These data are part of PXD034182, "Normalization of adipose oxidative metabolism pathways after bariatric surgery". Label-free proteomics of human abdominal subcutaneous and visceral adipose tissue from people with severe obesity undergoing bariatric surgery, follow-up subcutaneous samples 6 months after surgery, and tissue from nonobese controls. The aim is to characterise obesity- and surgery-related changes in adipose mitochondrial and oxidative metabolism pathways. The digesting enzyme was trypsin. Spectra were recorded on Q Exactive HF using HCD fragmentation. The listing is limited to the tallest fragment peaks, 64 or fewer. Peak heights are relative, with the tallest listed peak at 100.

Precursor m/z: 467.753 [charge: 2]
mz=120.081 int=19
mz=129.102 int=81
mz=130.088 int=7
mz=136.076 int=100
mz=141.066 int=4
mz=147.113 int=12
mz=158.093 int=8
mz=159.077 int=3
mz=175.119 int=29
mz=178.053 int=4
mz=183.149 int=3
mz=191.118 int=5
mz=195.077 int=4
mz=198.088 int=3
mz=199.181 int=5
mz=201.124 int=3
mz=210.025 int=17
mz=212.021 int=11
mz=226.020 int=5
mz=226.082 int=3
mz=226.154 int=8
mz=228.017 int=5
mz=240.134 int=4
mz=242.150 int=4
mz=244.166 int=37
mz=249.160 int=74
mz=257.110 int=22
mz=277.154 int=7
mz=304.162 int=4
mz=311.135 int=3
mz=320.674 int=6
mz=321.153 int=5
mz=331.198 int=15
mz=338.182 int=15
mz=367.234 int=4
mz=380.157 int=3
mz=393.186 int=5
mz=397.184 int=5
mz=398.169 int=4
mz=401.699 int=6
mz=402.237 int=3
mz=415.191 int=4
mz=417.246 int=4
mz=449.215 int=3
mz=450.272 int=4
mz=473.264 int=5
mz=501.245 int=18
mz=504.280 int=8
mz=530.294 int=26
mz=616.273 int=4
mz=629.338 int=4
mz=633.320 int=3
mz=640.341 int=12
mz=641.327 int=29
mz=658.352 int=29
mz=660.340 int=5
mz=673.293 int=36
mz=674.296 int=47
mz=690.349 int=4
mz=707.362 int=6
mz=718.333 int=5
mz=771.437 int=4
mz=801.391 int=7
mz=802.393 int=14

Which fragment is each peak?
136.076 (imm(Y)); 129.102 (y(1)-H2O); 249.160 (a(2)); 244.166 (y(2)); 641.327 (y(7)-NH3); 658.352 (y(7)); 530.294 (y(6)); 331.198 (y(3)); 147.113 (y(1)); 640.341 (y(7)-H2O); 226.154 (y(2)-H2O); 130.088 (y(1)-NH3); 277.154 (b(2)); 320.674 (y(7)-H2O++); 141.066 (int. AS-H2O); 771.437 (y(8)); 242.150 (int. IQ); 159.077 (int. AS); 402.237 (y(4))

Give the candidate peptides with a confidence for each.
YIQGAASPK (prob. 99%)

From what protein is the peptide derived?
Voltage-dependent calcium channel subunit alpha-2/delta-1 (CACNA2D1, P54289), residues 244 to 252.

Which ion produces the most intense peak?
The ion observed at m/z 136.076 is imm(Y). It represents the immonium ion of tyrosine.

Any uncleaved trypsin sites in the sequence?
It has none.

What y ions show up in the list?
y1, y2, y3, y4, y6, y7 and y8.